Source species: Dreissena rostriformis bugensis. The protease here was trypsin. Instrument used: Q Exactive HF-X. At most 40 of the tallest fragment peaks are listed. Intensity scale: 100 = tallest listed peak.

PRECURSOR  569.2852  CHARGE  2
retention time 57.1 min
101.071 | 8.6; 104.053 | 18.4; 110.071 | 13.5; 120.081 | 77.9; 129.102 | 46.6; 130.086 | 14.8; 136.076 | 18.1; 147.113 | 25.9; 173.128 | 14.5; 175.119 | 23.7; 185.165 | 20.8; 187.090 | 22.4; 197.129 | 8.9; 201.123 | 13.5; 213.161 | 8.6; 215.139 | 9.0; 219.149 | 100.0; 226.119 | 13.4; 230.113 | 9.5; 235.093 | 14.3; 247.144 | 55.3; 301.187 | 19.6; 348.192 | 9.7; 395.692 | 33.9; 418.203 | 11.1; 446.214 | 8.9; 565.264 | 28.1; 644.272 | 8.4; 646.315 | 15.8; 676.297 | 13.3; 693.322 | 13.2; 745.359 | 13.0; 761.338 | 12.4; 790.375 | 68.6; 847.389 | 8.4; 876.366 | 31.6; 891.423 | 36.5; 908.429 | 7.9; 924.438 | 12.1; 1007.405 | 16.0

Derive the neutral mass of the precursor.
1136.556 Da, obtained as 2 × (m/z − 1.00728).

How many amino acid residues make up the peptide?
Residues: 10.

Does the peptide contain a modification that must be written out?
No modification to report.

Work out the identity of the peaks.
147.113 y1, 565.264 y5, 693.322 y6, 790.375 y7, 395.692 y7(2+), 891.423 y8, 446.214 y8(2+), 247.144 b2, 348.192 b3, 129.102 y1-H2O, 130.086 y1-NH3, 676.297 y6-NH3, 219.149 a2, 173.128 internal VT-CO, 201.123 internal VT, 226.119 internal PQ, 644.272 internal PQGTME, 101.071 immonium Q, 104.053 immonium M, 120.081 immonium F

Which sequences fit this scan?
FVTPQGTMEK
Match confidence: 99%
Alternative assignments: n/a